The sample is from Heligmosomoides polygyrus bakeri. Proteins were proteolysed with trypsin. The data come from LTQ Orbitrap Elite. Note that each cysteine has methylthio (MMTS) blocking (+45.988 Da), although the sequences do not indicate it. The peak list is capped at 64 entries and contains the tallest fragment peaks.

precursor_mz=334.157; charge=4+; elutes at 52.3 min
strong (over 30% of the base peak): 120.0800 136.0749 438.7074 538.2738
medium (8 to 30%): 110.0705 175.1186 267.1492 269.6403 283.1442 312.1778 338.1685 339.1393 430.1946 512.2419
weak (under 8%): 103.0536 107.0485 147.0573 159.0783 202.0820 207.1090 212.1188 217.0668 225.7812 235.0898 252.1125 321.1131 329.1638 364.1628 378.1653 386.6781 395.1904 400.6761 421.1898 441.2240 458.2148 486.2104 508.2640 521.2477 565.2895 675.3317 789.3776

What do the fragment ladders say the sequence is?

Precursor m/z 334.157 at 4+ works out to 1332.599 Da neutral mass.

The y ions, taken from the C-terminus, build up from water plus a proton (19.018):
y1 175.1186: +156.1008 = R
y2 312.1778: +137.0592 = H
y3 441.2240: +129.0462 = E
y4 538.2738: +97.0498 = P
y5 675.3317: +137.0579 = H
y6 789.3776: +114.0459 = N
Delta mass, final y ion to intact peptide (MH+): 544.23 = a gap, left open

Partial sequence: {544.23}NHPEHR.

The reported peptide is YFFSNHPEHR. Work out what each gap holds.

- YFFS: calculated 544.232, observed 544.23
Peptide mass: 1332.600 Da (calculated).

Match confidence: 0.99
Ions assigned:
- 175.1186: y1
- 312.1778: y2
- 441.2240: y3
- 538.2738: y4
- 269.6403: y4++
- 675.3317: y5
- 338.1685: y5++
- 225.7812: y5+++
- 789.3776: y6
- 395.1904: y6++
- 438.7074: y7++
- 512.2419: y8++
- 458.2148: b3
- 521.2477: y4-NH3
- 329.1638: y5-H2O++
- 386.6781: y6-NH3++
- 430.1946: y7-NH3++
- 283.1442: a2
- 202.0820: internal SN
- 339.1393: internal SNH
- 364.1628: internal HPE
- 486.2104: internal FSNH
- 110.0705: imm(H)
- 120.0800: imm(F)
- 136.0749: imm(Y)